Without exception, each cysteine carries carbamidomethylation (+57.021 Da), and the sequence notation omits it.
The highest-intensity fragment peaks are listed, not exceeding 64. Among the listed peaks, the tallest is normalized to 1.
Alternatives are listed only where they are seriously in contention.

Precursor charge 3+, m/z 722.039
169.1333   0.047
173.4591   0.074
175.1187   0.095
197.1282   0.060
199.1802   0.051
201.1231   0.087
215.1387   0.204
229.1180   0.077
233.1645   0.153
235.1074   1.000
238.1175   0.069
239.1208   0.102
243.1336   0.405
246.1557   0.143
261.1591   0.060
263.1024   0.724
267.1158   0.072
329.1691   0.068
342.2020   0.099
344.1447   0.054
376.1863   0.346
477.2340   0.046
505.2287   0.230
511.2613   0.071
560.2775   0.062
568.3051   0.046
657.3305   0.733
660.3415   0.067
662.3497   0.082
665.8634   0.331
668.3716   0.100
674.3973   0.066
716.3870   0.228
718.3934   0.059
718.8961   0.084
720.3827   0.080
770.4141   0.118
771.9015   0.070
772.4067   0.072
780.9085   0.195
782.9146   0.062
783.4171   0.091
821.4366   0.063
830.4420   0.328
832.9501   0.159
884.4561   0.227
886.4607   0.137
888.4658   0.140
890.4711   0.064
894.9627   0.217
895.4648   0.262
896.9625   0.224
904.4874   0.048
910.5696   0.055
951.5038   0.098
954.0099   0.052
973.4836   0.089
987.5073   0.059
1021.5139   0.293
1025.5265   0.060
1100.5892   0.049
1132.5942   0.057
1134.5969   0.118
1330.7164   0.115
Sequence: DFLEVETPVLHNIPGGAEAR
Confidence: 0.99
Modified residues: none | Calculated monoisotopic mass: 2163.0960 Da | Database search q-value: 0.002 | Measured neutral mass: 2163.095 Da
Marked peaks: 175.1187 [y1], 246.1557 [y2], 560.2775 [y6], 657.3305 [y7], 329.1691 [y7(2+)], 770.4141 [y8], 884.4561 [y9], 1021.5139 [y10], 511.2613 [y10(2+)], 1134.5969 [y11], 1330.7164 [y13], 665.8634 [y13(2+)], 716.3870 [y14(2+)], 780.9085 [y15(2+)], 830.4420 [y16(2+)], 894.9627 [y17(2+)], 951.5038 [y18(2+)], 263.1024 [b2], 376.1863 [b3], 505.2287 [b4], 895.4648 [b17(2+)], 771.9015 [y15-H2O(2+)], 821.4366 [y16-H2O(2+)], 886.4607 [b17-H2O(2+)], 235.1074 [a2], 477.2340 [a4], 169.1333 [internal PV-CO], 197.1282 [internal PV], 201.1231 [internal EV-CO], 215.1387 [internal LE-CO], 229.1180 [internal EV], 233.1645 [internal FL-CO], 243.1336 [internal LE], 261.1591 [internal FL], 342.2020 [internal LEV], 674.3973 [internal PVLHNI], 772.4067 [y15-H2O(2+) iso1]

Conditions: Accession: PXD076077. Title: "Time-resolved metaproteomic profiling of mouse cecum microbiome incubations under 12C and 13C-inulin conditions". The protein sample was treated with trypsin for digestion. These are HCD spectra acquired on Orbitrap Fusion.